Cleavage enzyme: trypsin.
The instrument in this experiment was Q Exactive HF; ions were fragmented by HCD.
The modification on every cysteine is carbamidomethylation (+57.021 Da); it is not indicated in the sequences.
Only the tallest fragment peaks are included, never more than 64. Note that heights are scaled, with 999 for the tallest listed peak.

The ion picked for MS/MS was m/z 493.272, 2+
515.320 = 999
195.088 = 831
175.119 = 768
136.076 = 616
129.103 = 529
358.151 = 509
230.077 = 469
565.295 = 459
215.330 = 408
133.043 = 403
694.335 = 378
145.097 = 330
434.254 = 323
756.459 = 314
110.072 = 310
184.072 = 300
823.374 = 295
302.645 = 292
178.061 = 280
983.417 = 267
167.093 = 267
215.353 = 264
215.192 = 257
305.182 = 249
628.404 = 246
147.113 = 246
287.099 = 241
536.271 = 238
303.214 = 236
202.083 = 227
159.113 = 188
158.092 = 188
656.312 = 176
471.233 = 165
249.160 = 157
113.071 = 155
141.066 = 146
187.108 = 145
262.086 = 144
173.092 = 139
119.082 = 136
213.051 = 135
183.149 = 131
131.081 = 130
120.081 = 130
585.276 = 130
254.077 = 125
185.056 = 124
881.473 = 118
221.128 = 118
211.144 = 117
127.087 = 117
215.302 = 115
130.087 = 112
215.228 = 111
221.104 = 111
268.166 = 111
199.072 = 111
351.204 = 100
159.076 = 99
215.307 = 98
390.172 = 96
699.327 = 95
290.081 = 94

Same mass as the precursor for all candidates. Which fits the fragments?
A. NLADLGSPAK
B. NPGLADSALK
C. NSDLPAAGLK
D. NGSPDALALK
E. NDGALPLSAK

NDGALPLSAK, listed as E.

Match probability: 99%
What each peak is:
129.103  y(1)-H2O
130.087  y(1)-NH3
147.113  y(1)
202.083  a(2)
213.051  b(2)-NH3
230.077  b(2)
249.160  y(5)-H2O^2+
287.099  b(3)
305.182  y(3)
515.320  y(5)
628.404  y(6)
756.459  y(8)